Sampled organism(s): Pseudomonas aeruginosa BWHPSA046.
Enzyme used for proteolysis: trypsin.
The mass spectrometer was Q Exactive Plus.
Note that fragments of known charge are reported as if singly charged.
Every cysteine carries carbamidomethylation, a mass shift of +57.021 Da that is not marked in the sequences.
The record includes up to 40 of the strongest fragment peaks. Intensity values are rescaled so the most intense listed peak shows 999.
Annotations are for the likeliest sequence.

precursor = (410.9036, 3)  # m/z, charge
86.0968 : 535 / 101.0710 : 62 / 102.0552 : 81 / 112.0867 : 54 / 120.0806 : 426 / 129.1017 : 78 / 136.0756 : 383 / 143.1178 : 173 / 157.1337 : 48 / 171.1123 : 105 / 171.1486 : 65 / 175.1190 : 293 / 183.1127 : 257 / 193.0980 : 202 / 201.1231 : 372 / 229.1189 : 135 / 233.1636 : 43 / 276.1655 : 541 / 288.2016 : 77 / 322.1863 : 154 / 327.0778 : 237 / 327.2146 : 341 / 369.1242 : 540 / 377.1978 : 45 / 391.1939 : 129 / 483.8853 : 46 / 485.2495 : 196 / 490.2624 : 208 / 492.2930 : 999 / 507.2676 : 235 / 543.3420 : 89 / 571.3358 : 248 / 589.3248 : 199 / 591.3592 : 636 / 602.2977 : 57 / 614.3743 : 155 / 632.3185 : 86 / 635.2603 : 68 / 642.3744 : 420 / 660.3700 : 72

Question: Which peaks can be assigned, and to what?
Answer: y1 (175.1190), y2 (276.1655), y3 (391.1939), y4 (490.2624), y5 (589.3248), y6 (660.3700), b3 (327.2146), b5 (571.3358), b6 (642.3744), a5 (543.3420), a6 (614.3743), imm(L/I) (86.0968), imm(R-NH3) (112.0867), imm(F) (120.0806)

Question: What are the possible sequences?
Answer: RGLPFAVVDTR (confidence 0.99)

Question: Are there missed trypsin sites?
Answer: Yes: after R1 (1 in all).

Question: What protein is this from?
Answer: UDP-N-acetylmuramoylalanine--D-glutamate ligase (murD, Q9HVZ9), residues 29 to 39.

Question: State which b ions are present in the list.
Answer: b3, b5 and b6.